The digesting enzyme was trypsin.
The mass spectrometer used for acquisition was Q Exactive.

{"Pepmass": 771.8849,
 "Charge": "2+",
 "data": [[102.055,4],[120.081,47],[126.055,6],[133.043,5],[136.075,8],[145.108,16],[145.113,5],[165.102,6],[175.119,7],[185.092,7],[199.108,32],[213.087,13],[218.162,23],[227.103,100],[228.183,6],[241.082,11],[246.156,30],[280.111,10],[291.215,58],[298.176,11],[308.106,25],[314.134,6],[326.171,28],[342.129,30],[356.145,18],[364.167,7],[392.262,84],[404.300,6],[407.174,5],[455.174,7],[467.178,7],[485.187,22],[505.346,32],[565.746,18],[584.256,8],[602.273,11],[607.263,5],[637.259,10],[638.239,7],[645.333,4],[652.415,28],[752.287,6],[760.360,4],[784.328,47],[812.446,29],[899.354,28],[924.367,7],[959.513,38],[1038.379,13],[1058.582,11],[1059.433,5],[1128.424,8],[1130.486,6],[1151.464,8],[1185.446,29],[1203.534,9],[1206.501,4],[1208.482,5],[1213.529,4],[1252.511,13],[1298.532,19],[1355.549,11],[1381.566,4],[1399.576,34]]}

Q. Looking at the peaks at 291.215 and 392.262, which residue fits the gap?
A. The separation is 101.047, consistent with threonine (T) at residue mass 101.048.

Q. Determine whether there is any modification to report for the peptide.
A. Yes, record acetylation on the N-terminus, carbamidomethylation on C7 and an iTRAQ 4-plex tag on K11.

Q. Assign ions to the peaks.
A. 291.215 is y1 +K[iTRAQ4plex] | 392.262 is y2 +T | 505.346 is y3 +I | 652.415 is y4 +F | 812.446 is y5 +C[Carbamidomethyl] | 959.513 is y6 +F | 1058.582 is y7 +V | 356.145 is b3 +[Acetyl]-TDP | 485.187 is b4 +E | 584.256 is b5 +V | 241.082 is b2-H2O | 467.178 is b4-H2O | 326.171 is int(PEV) | 342.129 is int(DPE) | 407.174 is int(VFC[Carbamidomethyl]) | 455.174 is int(FC[Carbamidomethyl]F) | 102.055 is imm. E | 120.081 is imm. F | 133.043 is imm. C(cam) | 145.108 is cleaved tag

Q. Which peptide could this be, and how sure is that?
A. [Acetyl]-TDPEVFC[Carbamidomethyl]FITK[iTRAQ4plex]
Conf.: very strong, 99%
Lower-ranked matches: none close

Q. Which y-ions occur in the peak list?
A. y1, y2, y3, y4, y5, y6 and y7.